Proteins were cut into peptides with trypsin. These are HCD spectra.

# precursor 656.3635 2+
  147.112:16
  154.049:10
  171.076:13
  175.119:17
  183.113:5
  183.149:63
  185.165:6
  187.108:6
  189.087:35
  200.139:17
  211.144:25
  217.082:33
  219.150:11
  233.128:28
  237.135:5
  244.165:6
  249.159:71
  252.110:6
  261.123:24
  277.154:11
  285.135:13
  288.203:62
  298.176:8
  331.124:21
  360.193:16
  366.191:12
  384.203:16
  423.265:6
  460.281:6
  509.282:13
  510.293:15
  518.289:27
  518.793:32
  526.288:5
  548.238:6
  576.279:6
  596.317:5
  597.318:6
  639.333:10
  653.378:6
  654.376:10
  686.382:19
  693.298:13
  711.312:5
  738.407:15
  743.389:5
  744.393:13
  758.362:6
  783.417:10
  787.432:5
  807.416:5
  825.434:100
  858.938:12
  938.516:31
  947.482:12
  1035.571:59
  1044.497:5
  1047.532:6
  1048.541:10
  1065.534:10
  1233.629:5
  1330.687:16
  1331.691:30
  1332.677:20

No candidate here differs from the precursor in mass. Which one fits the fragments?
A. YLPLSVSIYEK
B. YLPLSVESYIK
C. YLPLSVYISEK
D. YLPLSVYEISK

Which one? B, YLPLSVESYIK. Matching the b and y ions to the spectrum gives 8 for A, 10 for B, 8 for C and 8 for D.

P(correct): 0.99
Assigned peaks:
| m/z | ion |
|---|---|
| 147.112 | y1 |
| 249.159 | a2 |
| 277.154 | b2 |
| 298.176 | int. PLS |
| 423.265 | y3 |
| 509.282 | y9-H2O^2 |
| 510.293 | y4 |
| 518.289 | y9^2 |
| 518.793 | y9^2 M+1 |
| 526.288 | int. PLSVE |
| 639.333 | y5 |
| 738.407 | y6 |
| 807.416 | y7-H2O |
| 825.434 | y7 |
| 938.516 | y8 |
| 1035.571 | y9 |